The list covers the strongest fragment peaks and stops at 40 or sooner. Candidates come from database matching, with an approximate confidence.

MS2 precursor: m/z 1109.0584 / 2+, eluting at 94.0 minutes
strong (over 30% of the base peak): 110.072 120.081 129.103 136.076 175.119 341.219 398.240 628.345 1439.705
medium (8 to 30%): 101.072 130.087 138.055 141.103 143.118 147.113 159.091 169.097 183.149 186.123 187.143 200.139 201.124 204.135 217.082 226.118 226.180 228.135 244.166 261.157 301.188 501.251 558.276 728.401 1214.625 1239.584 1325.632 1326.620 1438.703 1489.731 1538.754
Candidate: TDVNK(+57.02)IEEFLEEVLC(+57.02)PPK
Confidence: 35%
Competing matches: none of these 65%
Measured neutral mass: 2216.102 Da
Fragment ions:
* 120.081 = F immonium
* 129.103 = y(1)-H2O
* 130.087 = y(1)-NH3
* 147.113 = y(1)
* 217.082 = b(2)
* 244.166 = y(2)
* 341.219 = y(3)
* 501.251 = y(4)
* 558.276 = b(9)-H2O(2+)
* 728.401 = b(6)
* 1214.625 = y(10)-NH3
* 1489.731 = y(12)

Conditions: Species listed for the study: Homo sapiens and Mus musculus. Recorded for this sample: strain: 4T1 (breast cancer cell line); material: exosomes from cell culture supernatant; extract: sequential ultracentrifugation, tryptic digest. Protease for the digest: trypsin. Which fragmentation method? HCD.